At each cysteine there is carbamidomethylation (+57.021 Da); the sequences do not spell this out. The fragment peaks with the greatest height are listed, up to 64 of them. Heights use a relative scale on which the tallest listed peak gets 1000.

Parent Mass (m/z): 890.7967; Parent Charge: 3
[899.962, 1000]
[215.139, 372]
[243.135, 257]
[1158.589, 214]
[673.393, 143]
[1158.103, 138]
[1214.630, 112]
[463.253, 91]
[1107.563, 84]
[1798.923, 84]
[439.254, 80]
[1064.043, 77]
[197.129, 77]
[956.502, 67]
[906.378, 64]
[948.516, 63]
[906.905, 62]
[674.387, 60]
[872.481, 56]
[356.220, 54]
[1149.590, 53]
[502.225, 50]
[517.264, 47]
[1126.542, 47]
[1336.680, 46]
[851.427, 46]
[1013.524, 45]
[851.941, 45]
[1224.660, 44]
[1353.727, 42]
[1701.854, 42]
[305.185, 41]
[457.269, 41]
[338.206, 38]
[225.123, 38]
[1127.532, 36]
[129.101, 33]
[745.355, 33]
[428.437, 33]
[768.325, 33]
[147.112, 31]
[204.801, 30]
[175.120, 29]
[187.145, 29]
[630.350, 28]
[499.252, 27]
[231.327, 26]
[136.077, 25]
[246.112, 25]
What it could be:
1. EILTSTNIPPDHQYIFQPISASAK | 99%
Calculated monoisotopic mass: 2669.3701 Da
Backbone bonds with an ion: 14 of 23
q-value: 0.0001
Protein's organism: Mus musculus
Matched peaks: 129.101 is y1-H2O | 136.077 is Y immonium | 147.112 is y1 | 215.139 is a2 | 225.123 is b2-H2O | 243.135 is b2 | 305.185 is y3 | 338.206 is b3-H2O | 356.220 is b3 | 439.254 is b4-H2O | 457.269 is b4 | 463.253 is y5 | 673.393 is y7 | 851.427 is y15(2+) | 872.481 is b8 | 899.962 is y16(2+) | 948.516 is y9 | 956.502 is y17(2+) | 1013.524 is y18(2+) | 1064.043 is y19(2+) | 1107.563 is y20(2+) | 1149.590 is y21-NH3(2+) | 1158.103 is y21(2+) | 1214.630 is y22(2+) | 1224.660 is y11 | 1701.854 is y15 | 1798.923 is y16

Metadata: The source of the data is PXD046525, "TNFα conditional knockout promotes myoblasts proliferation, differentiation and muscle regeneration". In terms of species, the sample is from Mus musculus. Conditions of this sample: material: primary myoblasts; genotype: floxed control (Tnf flox); time: 2 days differentiation; extract: cytoplasmic protein fraction. The peptides come from proteins digested with trypsin. Setup: Orbitrap Exploris 480, HCD.